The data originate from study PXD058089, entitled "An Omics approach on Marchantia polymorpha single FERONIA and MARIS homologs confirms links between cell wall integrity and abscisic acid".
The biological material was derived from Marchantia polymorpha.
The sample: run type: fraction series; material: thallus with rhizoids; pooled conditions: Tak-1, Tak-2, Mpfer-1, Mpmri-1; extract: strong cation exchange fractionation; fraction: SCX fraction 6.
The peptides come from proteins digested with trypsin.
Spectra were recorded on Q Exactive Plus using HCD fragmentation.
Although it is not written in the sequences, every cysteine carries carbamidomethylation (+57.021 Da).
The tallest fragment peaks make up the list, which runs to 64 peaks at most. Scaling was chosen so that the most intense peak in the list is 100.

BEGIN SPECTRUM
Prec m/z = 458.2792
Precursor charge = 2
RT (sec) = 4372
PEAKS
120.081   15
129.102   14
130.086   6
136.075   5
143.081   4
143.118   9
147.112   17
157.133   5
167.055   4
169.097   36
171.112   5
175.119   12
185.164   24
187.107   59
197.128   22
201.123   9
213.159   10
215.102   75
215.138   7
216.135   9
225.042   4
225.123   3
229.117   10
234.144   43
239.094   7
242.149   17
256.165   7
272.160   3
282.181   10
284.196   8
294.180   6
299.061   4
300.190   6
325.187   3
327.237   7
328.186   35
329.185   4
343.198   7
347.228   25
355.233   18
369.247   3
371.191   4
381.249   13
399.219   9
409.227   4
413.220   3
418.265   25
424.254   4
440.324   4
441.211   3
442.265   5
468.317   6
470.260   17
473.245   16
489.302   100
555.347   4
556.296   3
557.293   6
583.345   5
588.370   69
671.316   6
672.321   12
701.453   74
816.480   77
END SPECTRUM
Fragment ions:
y1-H2O+ 129.102
y1-NH3+ 130.086
AA internal 143.081
VA-CO internal 143.118
y1+ 147.112
VA internal 171.112
LV-CO internal 185.164
a2+ 187.107
y4-NH3++ 201.123
LV internal 213.159
b2+ 215.102
y2-H2O+ 216.135
DL internal 229.117
y2+ 234.144
VAA internal 242.149
AAL internal 256.165
ALS internal 272.160
LVA internal 284.196
a3+ 300.190
b3+ 328.186
AALS internal 343.198
y3+ 347.228
LVAA internal 355.233
y4+ 418.265
y5+ 489.302
y6+ 588.370
y7+ 701.453
y8+ 816.480
Peptide: VDLVAALSK (very strong, 99%)
Elemental formula: C41H74N10O13
Mass error: +0.2 ppm
Backbone bonds with an ion: 8 of 8
Measured neutral mass: 914.544 Da
Residues whose order the peaks leave open: none